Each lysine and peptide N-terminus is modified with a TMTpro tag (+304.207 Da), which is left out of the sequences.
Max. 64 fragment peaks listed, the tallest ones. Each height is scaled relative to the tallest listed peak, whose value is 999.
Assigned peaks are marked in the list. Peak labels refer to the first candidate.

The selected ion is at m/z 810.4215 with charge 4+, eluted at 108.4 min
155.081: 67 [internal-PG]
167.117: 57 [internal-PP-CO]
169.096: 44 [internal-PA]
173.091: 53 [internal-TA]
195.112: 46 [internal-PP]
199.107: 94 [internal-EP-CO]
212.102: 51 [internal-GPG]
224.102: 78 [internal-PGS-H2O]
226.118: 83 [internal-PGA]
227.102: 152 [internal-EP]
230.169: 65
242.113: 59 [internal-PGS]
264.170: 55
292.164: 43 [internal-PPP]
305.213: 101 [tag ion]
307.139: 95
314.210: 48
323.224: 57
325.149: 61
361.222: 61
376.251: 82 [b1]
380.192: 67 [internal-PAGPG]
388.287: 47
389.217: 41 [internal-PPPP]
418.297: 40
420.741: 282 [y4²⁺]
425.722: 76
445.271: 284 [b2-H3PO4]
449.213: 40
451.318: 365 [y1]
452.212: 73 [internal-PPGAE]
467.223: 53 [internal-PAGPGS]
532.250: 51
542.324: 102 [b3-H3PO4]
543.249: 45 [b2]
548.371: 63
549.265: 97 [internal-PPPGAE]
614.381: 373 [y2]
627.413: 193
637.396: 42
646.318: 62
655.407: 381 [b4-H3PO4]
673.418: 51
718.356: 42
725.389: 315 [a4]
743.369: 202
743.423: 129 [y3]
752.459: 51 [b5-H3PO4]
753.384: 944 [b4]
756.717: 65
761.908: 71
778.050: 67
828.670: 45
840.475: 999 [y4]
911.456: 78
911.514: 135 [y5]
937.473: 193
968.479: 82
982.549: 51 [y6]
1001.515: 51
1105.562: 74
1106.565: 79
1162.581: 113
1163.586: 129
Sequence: AS(ph)PLPPPPPPPGAEPAGPGSTAAPEYK
Certainty: probable, 90%
Next best: none close
Molecular formula: C133[13C]14H227N30[15N]4O45P | Calculated mass: 3237.6608 Da | Precursor error: -1.2 ppm | Intensity explained: 71% | Cleavages seen: 9 of 26 | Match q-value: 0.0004 | Observed mass: 3237.657 Da | Order not fixed by the main ion series: P3-L4, P5-T21

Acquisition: Digestion: trypsin. Acquired with HCD fragmentation.